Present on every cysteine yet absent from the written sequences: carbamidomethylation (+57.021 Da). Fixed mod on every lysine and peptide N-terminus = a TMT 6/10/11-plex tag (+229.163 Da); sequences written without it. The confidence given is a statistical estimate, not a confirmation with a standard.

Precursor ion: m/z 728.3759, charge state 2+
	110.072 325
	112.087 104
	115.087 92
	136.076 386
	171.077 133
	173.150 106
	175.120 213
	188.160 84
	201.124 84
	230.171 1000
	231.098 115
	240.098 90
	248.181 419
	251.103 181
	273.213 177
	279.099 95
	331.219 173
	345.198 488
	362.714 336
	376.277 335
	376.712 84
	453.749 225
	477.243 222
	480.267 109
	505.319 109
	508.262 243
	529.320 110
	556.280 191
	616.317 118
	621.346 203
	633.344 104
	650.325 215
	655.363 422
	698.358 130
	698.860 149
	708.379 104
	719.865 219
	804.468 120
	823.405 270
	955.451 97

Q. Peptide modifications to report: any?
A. Yes, modified as follows: deamidation on N5.

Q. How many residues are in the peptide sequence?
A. 10 residues.

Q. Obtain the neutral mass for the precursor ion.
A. A neutral mass of 1454.737 Da follows from (m/z − 1.00728) × 2.

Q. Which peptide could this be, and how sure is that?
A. DYLSN[Deamidated]RTNSR (0.99)

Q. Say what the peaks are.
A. 230.171 is tag ion | 345.198 is b1 | 136.076 is imm Y | 823.405 is b5 | 508.262 is b2 | 477.243 is y4 | 719.865 is precursor-17^2+ | 175.120 is y1 | 621.346 is b3 | 556.280 is y9^2+ | 616.317 is y5-17 | 480.267 is a2 | 112.087 is imm R-17 | 633.344 is y5 | 708.379 is b4

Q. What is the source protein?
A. Macrophage-expressed gene 1 protein (Mpeg1, A1L314), residues 265 to 274.

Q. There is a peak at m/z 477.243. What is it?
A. m/z 477.243 is labelled y4, which refers to the last 4 residues (TNSR), charge 1+.